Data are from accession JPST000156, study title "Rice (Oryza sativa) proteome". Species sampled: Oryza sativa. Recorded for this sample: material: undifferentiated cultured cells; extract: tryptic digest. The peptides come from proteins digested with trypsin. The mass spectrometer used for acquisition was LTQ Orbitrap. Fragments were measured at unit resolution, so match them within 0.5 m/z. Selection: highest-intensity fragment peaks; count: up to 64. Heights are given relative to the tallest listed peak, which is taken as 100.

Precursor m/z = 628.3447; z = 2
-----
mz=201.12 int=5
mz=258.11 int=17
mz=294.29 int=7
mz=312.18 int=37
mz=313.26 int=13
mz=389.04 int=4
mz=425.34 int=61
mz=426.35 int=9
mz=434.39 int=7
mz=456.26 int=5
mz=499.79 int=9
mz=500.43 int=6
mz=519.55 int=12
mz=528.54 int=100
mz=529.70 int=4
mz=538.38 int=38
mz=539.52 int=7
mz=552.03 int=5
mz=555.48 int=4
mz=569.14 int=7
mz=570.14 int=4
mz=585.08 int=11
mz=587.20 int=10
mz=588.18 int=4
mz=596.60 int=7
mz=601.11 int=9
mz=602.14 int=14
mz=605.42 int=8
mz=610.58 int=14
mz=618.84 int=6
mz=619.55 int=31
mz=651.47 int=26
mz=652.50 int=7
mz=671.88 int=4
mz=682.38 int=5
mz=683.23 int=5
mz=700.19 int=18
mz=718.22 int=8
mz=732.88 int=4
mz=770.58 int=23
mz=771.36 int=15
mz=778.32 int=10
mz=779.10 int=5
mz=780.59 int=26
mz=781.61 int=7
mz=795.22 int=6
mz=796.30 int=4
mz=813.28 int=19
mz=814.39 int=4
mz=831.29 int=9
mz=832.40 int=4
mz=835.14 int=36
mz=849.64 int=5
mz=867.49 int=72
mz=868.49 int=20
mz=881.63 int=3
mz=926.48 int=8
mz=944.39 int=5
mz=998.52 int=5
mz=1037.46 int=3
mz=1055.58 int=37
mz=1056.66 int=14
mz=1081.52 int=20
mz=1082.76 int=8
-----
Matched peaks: y2 312.18; y3 425.34; y4 538.38; y5 651.47; y6 780.59; y7 867.49; y7 2+ 434.39; y8 998.52; y8 2+ 499.79; y9 1055.58; y9 2+ 528.54; y10 2+ 585.08; b2 201.12; b3 258.11; b6 605.42; b7 718.22; b9 944.39; b10 1081.52; y7-H2O 849.64; b6-H2O 587.20; b9-H2O 926.48; precursor-H2O 2+ 619.55; y3 isotope 426.35; y4 isotope 539.52; b6-H2O isotope 588.18; y5 isotope 652.50; y6 isotope 781.61; y7 isotope 868.49; y9 isotope 1056.66
Match: SLGMSELLIHR (0.99)
Modified residues: none
Elemental formula: C54H94N16O16S
Monoisotopic mass: 1254.6754 Da
Explained intensity: 67%
Bond coverage: 10 of 10
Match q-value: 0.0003
Precursor neutral mass: 1254.675 Da
Order taken from the database: none